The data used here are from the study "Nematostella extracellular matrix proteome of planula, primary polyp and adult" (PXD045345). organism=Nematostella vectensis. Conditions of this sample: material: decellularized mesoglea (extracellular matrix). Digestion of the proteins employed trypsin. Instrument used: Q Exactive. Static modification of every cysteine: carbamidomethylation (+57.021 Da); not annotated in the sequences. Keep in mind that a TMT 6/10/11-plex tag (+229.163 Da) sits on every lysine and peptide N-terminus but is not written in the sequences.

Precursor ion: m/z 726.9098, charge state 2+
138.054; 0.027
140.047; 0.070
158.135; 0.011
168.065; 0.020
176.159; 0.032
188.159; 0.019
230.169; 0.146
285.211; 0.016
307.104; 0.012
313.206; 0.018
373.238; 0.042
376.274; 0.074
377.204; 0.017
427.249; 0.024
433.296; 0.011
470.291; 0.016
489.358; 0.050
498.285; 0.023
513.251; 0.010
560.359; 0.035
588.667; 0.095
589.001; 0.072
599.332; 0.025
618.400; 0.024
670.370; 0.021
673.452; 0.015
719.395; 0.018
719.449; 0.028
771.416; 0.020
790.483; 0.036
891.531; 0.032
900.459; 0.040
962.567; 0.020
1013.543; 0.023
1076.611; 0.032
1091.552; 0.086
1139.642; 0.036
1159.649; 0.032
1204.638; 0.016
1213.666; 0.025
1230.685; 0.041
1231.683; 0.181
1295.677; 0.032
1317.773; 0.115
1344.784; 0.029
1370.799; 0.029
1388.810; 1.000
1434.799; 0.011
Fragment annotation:
- 376.27: y1
- 489.36: y2
- 618.40: y3
- 719.45: y4
- 790.48: y5
- 891.53: y6
- 962.57: y7
- 1076.61: y8
- 377.20: b1
- 427.25: b2-CH4SO
- 498.29: b3-CH4SO
- 599.33: b4-CH4SO
- 670.37: b5-CH4SO
- 771.42: b6-CH4SO
- 900.46: b7-CH4SO
- 1013.54: b8-CH4SO
- 230.17: tag ion
Putative IDs:
1) M(ox)NATATELK (prob. 90%)
Molecular formula: C56[13C]8H111N13[15N]2O20S | Explained intensity: 23% | Bonds covered: 8 of 8 | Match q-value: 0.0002 | Taxon: Nematostella vectensis | Neutral mass: 1451.805 Da